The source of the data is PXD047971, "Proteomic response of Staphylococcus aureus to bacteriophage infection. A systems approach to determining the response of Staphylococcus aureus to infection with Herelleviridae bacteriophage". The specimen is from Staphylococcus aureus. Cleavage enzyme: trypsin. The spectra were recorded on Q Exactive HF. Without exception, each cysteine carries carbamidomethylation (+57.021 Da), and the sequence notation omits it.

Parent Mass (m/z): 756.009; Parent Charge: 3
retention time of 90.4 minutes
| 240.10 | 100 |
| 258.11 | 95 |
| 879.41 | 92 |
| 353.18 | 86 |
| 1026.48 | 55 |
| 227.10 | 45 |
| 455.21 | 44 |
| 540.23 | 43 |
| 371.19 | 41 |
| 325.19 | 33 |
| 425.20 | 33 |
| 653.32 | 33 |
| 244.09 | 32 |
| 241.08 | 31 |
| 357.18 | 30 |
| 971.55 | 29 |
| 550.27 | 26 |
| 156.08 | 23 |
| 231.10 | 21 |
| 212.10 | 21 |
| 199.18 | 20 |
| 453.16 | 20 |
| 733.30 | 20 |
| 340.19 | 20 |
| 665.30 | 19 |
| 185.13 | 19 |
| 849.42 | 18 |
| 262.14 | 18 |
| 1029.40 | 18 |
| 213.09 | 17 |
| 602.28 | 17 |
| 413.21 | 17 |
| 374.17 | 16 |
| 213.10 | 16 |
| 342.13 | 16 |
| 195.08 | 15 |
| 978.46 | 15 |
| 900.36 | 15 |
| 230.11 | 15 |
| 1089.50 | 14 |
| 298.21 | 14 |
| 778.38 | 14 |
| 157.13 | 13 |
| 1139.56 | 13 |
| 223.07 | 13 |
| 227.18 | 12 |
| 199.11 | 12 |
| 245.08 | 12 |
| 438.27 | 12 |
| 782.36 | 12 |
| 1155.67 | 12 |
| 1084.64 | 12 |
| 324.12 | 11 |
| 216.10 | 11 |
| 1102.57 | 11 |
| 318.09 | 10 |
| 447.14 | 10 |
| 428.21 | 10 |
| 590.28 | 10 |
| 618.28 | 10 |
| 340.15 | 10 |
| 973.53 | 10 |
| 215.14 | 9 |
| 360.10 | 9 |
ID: QETELSDDELQEAIDHSLGH - fairly confident, 90%
Modifications: none
Bonds covered: 9 of 19
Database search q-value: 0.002
Organism: Staphylococcus aureus
Neutral mass: 2265.005 Da
Specificity: one end was not made by the enzyme
Stretches of unproven order: Q1-E2, T3-Q11, S17-L18
Ions assigned: 240.10 -> b_2-H2O | 258.11 -> b_2 | 353.18 -> int(ELQ-H2O) | 371.19 -> int(ELQ) | 241.08 -> b_2-NH3 | 550.27 -> y_5 | 156.08 -> y_1 | 665.30 -> y_6 | 849.42 -> y_8 | 1029.40 -> b_9-H2O | 413.21 -> y_4 | 213.10 -> y_2 | 342.13 -> b_3-NH3 | 978.46 -> y_9 | 900.36 -> b_8-H2O | 230.11 -> a_2 | 1089.50 -> y_10-NH3 | 778.38 -> y_7 | 318.09 -> int(SDD) | 447.14 -> int(SDDE) | 360.10 -> int(DDE)